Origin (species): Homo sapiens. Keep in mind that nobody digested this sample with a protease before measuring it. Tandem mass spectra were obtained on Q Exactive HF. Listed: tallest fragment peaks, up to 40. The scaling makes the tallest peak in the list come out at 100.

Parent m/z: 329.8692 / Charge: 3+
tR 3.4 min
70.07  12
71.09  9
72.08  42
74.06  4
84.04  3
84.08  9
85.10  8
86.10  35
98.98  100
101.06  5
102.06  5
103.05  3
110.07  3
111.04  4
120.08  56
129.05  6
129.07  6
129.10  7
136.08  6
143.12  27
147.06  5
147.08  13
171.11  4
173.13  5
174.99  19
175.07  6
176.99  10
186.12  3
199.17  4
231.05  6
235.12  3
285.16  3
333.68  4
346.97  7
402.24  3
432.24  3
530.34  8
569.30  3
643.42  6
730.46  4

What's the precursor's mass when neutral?
Result 986.586 Da; calc: (m/z − 1.00728) × 3.

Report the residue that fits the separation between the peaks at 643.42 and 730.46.
The spacing of 87.04 matches serine (S), whose residue mass is 87.03.

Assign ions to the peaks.
74.06 (y(1)++); 530.34 (y(4)); 643.42 (y(5)); 730.46 (y(6)); 171.11 (b(2)); 129.10 (y(1)-H2O); 143.12 (a(2)); 72.08 (V immonium); 84.08 (K-NH3 immonium); 86.10 (L/I immonium)

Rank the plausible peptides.
AVSSLIRNK
Match confidence: confident

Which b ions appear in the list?
b2.

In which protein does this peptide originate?
5'-AMP-activated protein kinase subunit gamma-1 (PRKAG1, P54619), residues 141 to 149.